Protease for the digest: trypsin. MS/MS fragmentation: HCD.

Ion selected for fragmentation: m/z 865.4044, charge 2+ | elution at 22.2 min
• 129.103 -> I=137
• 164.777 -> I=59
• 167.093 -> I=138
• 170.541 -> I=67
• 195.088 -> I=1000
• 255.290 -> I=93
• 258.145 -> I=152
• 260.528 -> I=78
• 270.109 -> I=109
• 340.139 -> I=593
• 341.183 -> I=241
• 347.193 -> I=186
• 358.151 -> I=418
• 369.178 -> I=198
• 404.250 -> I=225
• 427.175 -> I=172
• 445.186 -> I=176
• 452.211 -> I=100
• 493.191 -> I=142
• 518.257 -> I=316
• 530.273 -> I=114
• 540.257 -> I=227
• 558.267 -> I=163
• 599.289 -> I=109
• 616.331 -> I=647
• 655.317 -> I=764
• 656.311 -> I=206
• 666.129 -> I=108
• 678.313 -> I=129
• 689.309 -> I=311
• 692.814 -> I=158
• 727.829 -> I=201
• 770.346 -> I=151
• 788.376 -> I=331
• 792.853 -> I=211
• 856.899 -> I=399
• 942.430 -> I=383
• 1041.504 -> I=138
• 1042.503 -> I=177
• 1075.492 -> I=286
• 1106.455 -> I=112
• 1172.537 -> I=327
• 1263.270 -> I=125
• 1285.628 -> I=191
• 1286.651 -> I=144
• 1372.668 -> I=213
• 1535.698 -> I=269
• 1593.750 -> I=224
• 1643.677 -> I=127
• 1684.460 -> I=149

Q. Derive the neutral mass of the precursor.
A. (m/z − 1.00728) × 2 = 1728.794 Da.

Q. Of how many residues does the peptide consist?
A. 16 residues long.

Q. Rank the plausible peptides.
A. HGYSLMVTADHGNAEK
Confidence in the match: confident, 99%
Competing matches: none in contention

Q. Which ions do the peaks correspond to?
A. 195.088 is b2; 655.317 is y6; 340.139 is b3-H2O; 358.151 is b3; 856.899 is precursor-NH3++; 942.430 is y9; 788.376 is b7; 1172.537 is y11; 518.257 is y5; 689.309 is b6; 1075.492 is b10; 540.257 is b5-H2O; 1372.668 is y13; 727.829 is b14++; 1285.628 is y12; 347.193 is y3; 1042.503 is y10 M+1; 445.186 is b4; 427.175 is b4-H2O; 558.267 is b5; 258.145 is y2-H2O; 770.346 is y7; 1041.504 is y10; 167.093 is a2; 129.103 is y1-H2O; 678.313 is y13-NH3++; 530.273 is a5

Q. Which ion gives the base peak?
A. m/z 195.088: b2, the first 2 residues (HG), charge 1+.